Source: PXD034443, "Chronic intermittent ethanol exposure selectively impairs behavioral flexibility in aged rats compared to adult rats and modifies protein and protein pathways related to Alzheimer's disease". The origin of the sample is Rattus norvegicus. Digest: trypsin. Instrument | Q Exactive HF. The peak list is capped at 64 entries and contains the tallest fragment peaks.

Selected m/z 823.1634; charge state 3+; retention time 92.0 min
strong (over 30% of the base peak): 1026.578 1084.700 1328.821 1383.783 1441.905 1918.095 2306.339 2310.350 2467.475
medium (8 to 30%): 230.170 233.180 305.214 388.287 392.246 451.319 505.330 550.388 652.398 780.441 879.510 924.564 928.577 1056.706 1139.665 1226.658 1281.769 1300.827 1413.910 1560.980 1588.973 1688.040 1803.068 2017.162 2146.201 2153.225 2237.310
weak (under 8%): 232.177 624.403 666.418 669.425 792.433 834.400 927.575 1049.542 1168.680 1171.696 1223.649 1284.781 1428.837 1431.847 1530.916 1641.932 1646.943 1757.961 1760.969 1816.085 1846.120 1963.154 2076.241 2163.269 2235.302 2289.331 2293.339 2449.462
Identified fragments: y1 +K[TMTpro] 451.32, y2 +V 550.39, y4 +DD 780.44, y5 +V 879.51, y6 +F 1026.58, y7 +I 1139.67, y9 +PF 1383.78, y10 +K[TMTpro] 1816.09, y11 +F 1963.15, y12 +I 2076.24, b1 +[TMTpro]-S 392.25, b2 +I 505.33, b3 +F 652.40, b4 +K[TMTpro] 1084.70, b6 +PF 1328.82, b7 +I 1441.91, b8 +F 1588.97, b9 +V 1688.04, b10 +D 1803.07, b11 +D 1918.10, b12 +V 2017.16, a3 624.40, a4 1056.71, a6 1300.83, a7 1413.91, a8 1560.98, parent 2467.48, intact tag 305.21
Interpretation: [TMTpro]-SIFK[TMTpro]PFIFVDDVK[TMTpro]
Estimated confidence: 0.99
Mods: a TMTpro tag on the N-terminus, a TMTpro tag on K4 and a TMTpro tag on K13
Precursor error: -1.0 ppm
Matched intensity: 62%
Backbone bonds with an ion: 11 of 12
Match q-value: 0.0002
Protein's organism: Rattus norvegicus
Observed mass: 2466.468 Da